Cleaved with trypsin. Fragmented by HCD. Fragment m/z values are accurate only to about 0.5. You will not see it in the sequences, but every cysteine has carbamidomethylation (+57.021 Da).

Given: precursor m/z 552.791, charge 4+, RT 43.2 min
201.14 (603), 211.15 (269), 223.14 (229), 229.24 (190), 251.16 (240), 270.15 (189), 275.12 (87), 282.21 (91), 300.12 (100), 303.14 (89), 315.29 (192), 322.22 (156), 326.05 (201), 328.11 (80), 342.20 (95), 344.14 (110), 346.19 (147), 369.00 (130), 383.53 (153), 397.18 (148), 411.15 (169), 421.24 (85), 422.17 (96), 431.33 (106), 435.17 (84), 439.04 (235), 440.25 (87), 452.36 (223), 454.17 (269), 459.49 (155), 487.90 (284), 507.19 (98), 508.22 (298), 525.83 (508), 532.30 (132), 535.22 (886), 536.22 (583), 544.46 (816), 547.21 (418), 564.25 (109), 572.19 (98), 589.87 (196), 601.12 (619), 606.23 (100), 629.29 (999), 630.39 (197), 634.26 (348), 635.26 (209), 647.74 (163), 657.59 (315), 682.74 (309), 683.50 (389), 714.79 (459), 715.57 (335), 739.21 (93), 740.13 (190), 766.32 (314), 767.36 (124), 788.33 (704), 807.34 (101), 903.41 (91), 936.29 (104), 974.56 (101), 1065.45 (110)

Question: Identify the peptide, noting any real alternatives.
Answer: HILGNVPIADLEENEFNRK
Confidence: secure
Runners-up: none

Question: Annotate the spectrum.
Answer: y(2) (303.14); y(4) (564.25); y(6) (807.34); y(7) (936.29); y(8) (1065.45); y(9)^2 (589.87); y(11)^2 (682.74); y(12)^2 (739.21); y(13)^2 (788.33); y(13)^3 (525.83); b(2) (251.16); b(4) (421.24); b(4)^2 (211.15); b(5) (535.22); b(6) (634.26); b(11)^2 (572.19); b(3)-H2O (346.19); a(2) (223.14)

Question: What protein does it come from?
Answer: Oligopeptide-binding protein AppA (appA, P42061), residues 185 to 203.

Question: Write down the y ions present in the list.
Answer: y2, y4, y6, y7, y8, y9, y11, y12 and y13.

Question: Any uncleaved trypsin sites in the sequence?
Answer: 1 (after R18).